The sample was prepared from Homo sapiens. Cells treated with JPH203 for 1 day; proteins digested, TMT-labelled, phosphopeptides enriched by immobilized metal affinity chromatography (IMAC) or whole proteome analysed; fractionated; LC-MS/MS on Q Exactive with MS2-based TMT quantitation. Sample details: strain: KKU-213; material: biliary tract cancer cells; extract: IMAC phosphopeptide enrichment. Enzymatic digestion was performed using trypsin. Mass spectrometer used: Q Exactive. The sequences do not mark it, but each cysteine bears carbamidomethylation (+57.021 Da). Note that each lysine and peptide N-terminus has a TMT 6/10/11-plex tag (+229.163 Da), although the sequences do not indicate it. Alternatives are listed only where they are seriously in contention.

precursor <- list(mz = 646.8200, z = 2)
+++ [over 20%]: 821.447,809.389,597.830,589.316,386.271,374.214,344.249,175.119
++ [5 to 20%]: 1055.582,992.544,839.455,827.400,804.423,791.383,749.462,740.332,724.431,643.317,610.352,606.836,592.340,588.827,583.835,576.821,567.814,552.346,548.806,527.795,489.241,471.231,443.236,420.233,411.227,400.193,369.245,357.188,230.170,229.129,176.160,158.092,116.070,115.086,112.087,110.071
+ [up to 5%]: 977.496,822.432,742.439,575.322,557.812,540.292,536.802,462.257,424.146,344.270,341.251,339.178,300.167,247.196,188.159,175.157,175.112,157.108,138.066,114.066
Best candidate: RPS(ph)GPDGAAR, probability 99%
PTMs: phosphorylation on S3
Calculated mass: 1291.6237 Da
Share of listed intensity explained: 52%
Bond coverage: 5 of 9
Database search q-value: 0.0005
Taxon: Homo sapiens
Fragment assignments:
imm R-NH3 112.087
y1-H2O 157.108
y1-NH3 158.092
y1 175.119
y2-NH3 229.129
tag ion 230.170
y3-NH3 300.167
y4-NH3 357.188
y4 374.214
b1 386.271
b6-H3PO4²⁺ 411.227
y5-H2O 471.231
y5 489.241
b3-H3PO4 552.346
prec-H3PO4²⁺ 597.830
y7 643.317
y9-H3PO4 809.389
b6-H3PO4 821.447